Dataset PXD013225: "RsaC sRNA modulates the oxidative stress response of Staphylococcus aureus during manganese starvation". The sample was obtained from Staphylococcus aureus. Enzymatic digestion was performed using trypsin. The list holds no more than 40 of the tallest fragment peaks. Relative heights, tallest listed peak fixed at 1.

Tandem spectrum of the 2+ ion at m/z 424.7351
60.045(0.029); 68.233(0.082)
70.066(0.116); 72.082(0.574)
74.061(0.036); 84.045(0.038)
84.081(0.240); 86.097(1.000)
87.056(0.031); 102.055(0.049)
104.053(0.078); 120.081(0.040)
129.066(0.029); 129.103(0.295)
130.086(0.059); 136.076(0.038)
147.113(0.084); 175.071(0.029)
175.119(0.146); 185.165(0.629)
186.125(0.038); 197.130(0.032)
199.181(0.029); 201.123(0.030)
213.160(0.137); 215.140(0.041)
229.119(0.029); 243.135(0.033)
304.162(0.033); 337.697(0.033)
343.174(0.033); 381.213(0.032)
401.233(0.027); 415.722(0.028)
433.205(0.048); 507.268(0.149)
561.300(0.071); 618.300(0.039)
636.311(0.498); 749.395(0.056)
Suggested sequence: VIEFNAR
Estimated confidence: 99%
Could also be: -
Modifications: none | Monoisotopic mass: 847.4552 Da | Precursor error: +0.5 ppm | Share of listed intensity explained: 69% | Bonds covered: 4 of 6 | Species: Staphylococcus aureus | Order not fixed by the main ion series: F4-A6
Fragment ions:
immonium V 72.08
immonium E-H2O 84.05
immonium L/I 86.10
immonium N 87.06
immonium E 102.06
immonium F 120.08
y1 175.12
a2 185.17
b2 213.16
internal IE-CO 215.14
internal IE 243.14
y3-NH3 343.17
y4 507.27
y5-H2O 618.30
y5 636.31
y6 749.40